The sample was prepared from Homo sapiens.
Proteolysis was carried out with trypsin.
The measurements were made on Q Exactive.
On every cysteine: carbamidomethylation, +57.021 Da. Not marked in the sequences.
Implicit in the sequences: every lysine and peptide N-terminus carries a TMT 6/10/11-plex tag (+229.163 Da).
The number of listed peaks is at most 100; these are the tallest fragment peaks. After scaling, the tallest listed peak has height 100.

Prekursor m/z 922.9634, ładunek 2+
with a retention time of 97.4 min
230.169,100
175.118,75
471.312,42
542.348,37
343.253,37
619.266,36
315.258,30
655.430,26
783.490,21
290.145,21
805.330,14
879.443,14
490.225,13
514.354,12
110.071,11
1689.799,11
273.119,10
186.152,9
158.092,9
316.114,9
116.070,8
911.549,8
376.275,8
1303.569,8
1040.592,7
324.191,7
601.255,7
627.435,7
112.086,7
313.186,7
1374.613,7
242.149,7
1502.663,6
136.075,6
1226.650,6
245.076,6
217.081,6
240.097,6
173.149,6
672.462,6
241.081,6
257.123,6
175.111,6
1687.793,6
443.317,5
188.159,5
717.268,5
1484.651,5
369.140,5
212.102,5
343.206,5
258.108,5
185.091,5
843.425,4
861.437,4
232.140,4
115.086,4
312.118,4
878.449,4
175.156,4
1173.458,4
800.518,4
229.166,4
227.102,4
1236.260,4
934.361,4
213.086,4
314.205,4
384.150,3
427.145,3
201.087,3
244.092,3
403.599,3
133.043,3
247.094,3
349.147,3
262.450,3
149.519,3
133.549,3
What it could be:
1. IQALQQQ[Deamidated]ADEAEDR (very high)
PTMs: deamidation on Q7; Chemical formula: C73[13C]4H126N21[15N]O30; Precursor error: +0.4 ppm; Bond coverage: 11 of 13; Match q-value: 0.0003; From protein: Tropomyosin alpha-4 chain (TPM4, P67936); Location: 14-27; Taxon: Homo sapiens; Neutral mass: 1843.912 Da
Peaks accounted for: imm(R-NH3) (112.086); y1-NH3+ (158.092); y1+ (175.118); Q[Deamidated]A internal (201.087); DE-CO internal (217.081); whole tag (230.169); LQ internal (242.149); DE internal (245.076); QQ internal (257.123); QQ[Deamidated] internal (258.108); y2-NH3+ (273.119); y2+ (290.145); QAL internal (313.186); a1+ (315.258); Q[Deamidated]AD internal (316.114); b1+ (343.253); a2+ (443.317); b2+ (471.312); y4+ (490.225); a3+ (514.354); b3+ (542.348); y5-H2O+ (601.255); y5+ (619.266); a4+ (627.435); b4+ (655.430); y6-NH3+ (717.268); b5+ (783.490); y7+ (805.330); b6+ (911.549); b7+ (1040.592); y10-NH3+ (1173.458); b9+ (1226.650); y11+ (1303.569); y12+ (1374.613); y13-H2O+ (1484.651); y13+ (1502.663)